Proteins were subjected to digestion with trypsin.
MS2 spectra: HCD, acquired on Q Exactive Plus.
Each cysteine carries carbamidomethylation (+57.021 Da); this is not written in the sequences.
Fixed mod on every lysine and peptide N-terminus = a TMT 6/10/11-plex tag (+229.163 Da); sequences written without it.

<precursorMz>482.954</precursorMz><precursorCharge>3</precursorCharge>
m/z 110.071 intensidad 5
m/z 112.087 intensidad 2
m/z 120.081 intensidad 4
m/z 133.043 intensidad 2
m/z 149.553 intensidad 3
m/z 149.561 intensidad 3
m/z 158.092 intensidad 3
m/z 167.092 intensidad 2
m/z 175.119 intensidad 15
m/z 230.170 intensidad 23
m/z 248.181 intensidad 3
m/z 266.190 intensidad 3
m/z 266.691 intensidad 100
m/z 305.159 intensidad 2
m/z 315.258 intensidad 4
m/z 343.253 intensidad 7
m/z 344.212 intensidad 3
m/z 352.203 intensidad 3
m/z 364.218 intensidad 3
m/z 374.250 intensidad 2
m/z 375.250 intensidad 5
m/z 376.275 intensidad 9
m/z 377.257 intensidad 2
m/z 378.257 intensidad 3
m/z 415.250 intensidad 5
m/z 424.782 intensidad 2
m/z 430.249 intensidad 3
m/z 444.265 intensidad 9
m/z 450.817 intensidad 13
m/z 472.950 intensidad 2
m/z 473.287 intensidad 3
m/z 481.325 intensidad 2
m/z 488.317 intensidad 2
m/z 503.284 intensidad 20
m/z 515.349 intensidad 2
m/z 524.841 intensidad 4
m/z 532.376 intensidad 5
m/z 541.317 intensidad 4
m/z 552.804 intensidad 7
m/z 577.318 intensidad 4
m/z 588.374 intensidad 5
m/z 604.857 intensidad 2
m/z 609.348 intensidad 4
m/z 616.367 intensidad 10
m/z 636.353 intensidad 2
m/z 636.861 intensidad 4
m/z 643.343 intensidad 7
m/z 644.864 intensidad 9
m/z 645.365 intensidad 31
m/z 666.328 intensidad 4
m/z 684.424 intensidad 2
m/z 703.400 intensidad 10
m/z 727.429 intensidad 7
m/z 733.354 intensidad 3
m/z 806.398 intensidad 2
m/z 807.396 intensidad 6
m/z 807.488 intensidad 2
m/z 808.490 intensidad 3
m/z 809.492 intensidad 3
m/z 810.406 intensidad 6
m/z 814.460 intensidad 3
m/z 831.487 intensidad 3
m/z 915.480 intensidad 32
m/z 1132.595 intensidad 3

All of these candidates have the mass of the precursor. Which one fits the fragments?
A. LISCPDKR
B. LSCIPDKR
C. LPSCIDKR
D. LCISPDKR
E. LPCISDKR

D
b and y ions matched: 8 for A, 8 for B, 7 for C, 10 for D and 7 for E.

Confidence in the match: 0.99
Peak assignments: 112.087 imm(R-NH3) | 133.043 imm(C(cam)) | 158.092 y(1)-NH3 | 175.119 y(1) | 230.170 whole tag | 266.691 y(2)^2 | 315.258 a(1) | 343.253 b(1) | 364.218 y(4)-NH3^2 | 473.287 int. DK | 503.284 b(2) | 515.349 y(2)-NH3 | 532.376 y(2) | 552.804 y(7)^2 | 588.374 a(3) | 616.367 b(3) | 703.400 b(4) | 727.429 y(4)-NH3 | 814.460 y(5)-NH3 | 831.487 y(5) | 915.480 b(6)